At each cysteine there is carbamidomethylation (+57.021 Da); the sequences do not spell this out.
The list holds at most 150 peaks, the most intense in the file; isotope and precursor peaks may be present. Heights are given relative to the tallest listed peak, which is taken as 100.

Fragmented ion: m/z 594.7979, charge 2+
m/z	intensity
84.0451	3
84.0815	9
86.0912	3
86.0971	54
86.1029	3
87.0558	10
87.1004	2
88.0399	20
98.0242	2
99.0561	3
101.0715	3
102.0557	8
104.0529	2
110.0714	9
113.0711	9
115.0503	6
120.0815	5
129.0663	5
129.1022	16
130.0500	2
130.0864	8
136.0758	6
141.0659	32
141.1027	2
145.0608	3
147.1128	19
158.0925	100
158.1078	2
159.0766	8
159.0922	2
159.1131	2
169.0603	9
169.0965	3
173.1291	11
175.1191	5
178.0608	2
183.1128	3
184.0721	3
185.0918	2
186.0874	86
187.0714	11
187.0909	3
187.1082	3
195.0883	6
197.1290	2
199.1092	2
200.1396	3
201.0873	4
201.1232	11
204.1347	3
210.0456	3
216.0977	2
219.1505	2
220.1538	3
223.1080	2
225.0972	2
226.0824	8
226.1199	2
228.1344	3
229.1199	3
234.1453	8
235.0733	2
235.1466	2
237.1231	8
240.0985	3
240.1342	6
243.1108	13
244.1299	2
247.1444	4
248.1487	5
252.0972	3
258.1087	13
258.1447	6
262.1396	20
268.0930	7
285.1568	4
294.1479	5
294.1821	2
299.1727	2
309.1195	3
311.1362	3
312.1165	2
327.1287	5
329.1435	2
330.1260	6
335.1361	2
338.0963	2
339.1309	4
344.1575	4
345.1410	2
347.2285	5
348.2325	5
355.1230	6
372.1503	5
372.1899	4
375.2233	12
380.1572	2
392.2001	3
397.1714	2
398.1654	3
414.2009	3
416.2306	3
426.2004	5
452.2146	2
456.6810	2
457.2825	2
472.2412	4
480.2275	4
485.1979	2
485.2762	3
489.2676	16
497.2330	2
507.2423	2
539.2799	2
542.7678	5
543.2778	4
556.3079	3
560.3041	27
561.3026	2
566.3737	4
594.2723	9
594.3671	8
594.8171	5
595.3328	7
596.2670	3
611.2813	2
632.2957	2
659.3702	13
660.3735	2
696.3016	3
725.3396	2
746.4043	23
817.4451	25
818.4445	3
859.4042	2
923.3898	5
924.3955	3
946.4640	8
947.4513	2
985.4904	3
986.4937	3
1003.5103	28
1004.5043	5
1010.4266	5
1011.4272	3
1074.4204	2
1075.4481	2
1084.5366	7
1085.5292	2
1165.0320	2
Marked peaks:
147.1128 y_1+
262.1396 y_2+
375.2233 y_3+
489.2676 y_4+
560.3041 y_5+
659.3702 y_6+
746.4043 y_7+
817.4451 y_8+
1003.5103 y_10+
186.0874 b_2+
243.1108 b_3+
372.1503 b_4+
129.1022 y_1-H2O+
130.0864 y_1-NH3+
244.1299 y_2-H2O+
472.2412 y_4-NH3+
543.2778 y_5-NH3+
985.4904 y_10-H2O+
169.0603 b_2-NH3+
225.0972 b_3-H2O+
226.0824 b_3-NH3+
355.1230 b_4-NH3+
611.2813 b_7-H2O+
87.0558 a_1+
158.0925 a_2+
344.1575 a_4+
101.0715 int(AG-CO)
129.0663 int(AG)
141.0659 int(AS-H2O)
159.0766 int(AS)
159.1131 int(SV-CO)
169.0965 int(SV-H2O)
187.0714 int(GE)
187.1082 int(SV)
200.1396 int(NI-CO)
201.0873 int(EA)
201.1232 int(ID-CO)
228.1344 int(NI)
229.1199 int(ID)
240.0985 int(AGE-H2O)
240.1342 int(ASV-H2O)
258.1087 int(AGE)
258.1447 int(ASV)
285.1568 int(VAN)
299.1727 int(ANI)
329.1435 int(AGEA)
345.1410 int(GEAS)
372.1899 int(SVAN)
414.2009 int(ANID)
84.0451 immonium E-H2O
84.0815 immonium K-NH3
86.0971 immonium L/I
88.0399 immonium D
102.0557 immonium E
87.1004 immonium L/I iso1
187.0909 b_2+ iso1
561.3026 y_5+ iso1
660.3735 y_6+ iso1
818.4445 y_8+ iso1
986.4937 y_10-H2O+ iso1
Ranking:
* NAGEASVANIDK [very high]
Mods: none | Elemental formula: C48H81N15O20 | Monoisotopic mass: 1187.5782 Da | Error: +2.5 ppm | Explained intensity: 68% | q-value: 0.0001 | Protein match: Succinate dehydrogenase [ubiquinone] flavoprotein subunit, mitochondrial (sdha-1, Q09508) | Residues: 469-480 | Order not fixed by the main ion series: N1-A2

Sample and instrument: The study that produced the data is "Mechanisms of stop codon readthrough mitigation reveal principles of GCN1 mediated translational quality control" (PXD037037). Species in the dataset: Caenorhabditis elegans and Homo sapiens. Proteins were cut into peptides with trypsin. Spectra were recorded on Q Exactive HF using HCD fragmentation.